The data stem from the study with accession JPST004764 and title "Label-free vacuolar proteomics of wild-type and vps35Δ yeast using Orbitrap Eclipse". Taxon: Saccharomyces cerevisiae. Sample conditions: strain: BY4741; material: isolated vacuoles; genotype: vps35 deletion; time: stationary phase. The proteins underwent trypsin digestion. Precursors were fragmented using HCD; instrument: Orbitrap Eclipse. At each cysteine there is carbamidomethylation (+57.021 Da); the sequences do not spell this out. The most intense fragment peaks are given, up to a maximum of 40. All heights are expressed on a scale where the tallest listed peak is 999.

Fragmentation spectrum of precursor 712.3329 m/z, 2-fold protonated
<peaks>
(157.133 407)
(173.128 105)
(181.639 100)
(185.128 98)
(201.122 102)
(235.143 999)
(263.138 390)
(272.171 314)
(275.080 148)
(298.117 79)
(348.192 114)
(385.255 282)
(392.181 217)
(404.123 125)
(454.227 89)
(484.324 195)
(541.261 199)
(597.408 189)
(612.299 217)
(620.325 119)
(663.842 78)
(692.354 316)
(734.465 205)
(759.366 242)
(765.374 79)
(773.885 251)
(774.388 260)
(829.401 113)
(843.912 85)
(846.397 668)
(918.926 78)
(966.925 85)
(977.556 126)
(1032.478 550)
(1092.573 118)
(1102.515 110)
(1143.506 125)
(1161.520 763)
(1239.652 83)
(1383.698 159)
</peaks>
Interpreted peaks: 454.227 y(4), 541.261 y(5) +S, 612.299 y(6) +A, 759.366 y(7) +F, 846.397 y(8) +S, 1032.478 y(9) +W, 1161.520 y(10) +E, 263.138 b(2) +YV, 392.181 b(3) +E, 1143.506 y(10)-H2O, 235.143 a(2)
First choice: YVEWSFASSGYK 90%
PTMs: none
Chemical formula: C68H90N14O20
Calculated mass: 1422.6456 Da
Error: +4.0 ppm
Intensity explained: 50%
Species: Saccharomyces cerevisiae
Measured neutral mass: 1422.651 Da
Order not shown by the fragments: Y1-V2, S9-K12